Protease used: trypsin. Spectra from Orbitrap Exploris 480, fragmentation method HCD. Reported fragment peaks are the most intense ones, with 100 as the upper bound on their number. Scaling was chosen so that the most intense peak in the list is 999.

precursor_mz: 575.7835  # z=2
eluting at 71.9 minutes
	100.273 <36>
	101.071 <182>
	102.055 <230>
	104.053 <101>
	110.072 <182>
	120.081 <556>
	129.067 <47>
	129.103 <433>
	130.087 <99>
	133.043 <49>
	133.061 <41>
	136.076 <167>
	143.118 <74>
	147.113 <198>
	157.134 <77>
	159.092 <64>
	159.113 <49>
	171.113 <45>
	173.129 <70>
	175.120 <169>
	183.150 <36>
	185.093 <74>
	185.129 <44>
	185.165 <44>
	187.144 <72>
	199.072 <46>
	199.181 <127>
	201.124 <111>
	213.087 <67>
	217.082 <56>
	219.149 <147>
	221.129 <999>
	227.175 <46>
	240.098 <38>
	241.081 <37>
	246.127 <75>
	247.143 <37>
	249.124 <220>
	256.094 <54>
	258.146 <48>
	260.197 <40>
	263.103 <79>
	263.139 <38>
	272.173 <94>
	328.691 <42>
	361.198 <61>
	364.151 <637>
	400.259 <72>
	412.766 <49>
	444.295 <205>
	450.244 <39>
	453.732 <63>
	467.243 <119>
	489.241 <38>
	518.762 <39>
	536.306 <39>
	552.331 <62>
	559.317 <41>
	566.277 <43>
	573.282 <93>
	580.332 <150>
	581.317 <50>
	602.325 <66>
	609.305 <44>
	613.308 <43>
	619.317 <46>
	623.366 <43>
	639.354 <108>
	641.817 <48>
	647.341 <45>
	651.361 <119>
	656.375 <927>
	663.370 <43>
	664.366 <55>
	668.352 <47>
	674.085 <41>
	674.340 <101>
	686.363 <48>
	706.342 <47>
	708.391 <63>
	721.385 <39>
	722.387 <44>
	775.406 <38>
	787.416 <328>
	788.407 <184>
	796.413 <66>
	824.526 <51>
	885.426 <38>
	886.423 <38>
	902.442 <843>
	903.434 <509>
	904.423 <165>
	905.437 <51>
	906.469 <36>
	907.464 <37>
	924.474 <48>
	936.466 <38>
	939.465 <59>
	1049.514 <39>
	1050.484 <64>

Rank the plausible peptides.
TFDMPDGVIR
P(correct): 99%

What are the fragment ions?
[(104.053, "immonium M"), (120.081, "immonium F"), (175.120, "y1"), (185.093, "internal PD-CO"), (213.087, "internal PD"), (221.129, "a2"), (249.124, "b2"), (263.103, "internal FD"), (328.691, "y6^2"), (364.151, "b3"), (444.295, "y4"), (559.317, "y5"), (639.354, "y6-NH3"), (656.375, "y6"), (787.416, "y7"), (902.442, "y8"), (1049.514, "y9")]

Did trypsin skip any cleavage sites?
Missed cleavages: none.

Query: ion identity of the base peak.
That's a2 at m/z 221.129, in other words the first 2 residues (TF), charge 1+, minus CO.